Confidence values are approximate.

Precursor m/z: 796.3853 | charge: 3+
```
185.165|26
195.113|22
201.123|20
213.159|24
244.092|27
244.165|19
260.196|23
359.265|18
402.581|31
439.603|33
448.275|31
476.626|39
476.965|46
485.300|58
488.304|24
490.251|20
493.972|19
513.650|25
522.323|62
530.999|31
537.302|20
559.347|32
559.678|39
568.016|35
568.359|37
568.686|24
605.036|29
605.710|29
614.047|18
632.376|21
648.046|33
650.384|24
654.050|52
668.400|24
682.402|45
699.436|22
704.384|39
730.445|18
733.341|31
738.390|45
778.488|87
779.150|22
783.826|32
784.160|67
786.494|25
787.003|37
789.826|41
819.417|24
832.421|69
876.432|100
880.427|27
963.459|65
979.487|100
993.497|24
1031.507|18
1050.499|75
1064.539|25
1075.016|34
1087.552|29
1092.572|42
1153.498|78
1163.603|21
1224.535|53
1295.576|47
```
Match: VKFDDGAVFLAACSSGDTDEVLK
Certainty: very high
PTMs: none
Calculated monoisotopic mass: 2386.1362 Da
Observed mass: 2386.134 Da
Stretches of unproven order: V1-A7, T18-D19, L22-K23
Interpreted peaks: 244.092 = int DGA; 260.196 = y2; 359.265 = y3; 488.304 = y4; 490.251 = b9^2; 704.384 = y6; 733.341 = b7; 819.417 = y7; 832.421 = b8; 876.432 = y8; 963.459 = y9; 979.487 = b9; 1050.499 = y10; 1092.572 = b10; 1153.498 = y11; 1163.603 = b11; 1224.535 = y12; 1295.576 = y13

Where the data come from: Species in the dataset: Macaca mulatta and Rattus norvegicus. Conditions of this sample: material: dorsolateral prefrontal cortex; time: 19.5 years of age; age group: aged, low tau phosphorylation; extract: heat-stable fraction, total lysate (unenriched). The protease here was trypsin. Mass spectrometer used: Q Exactive.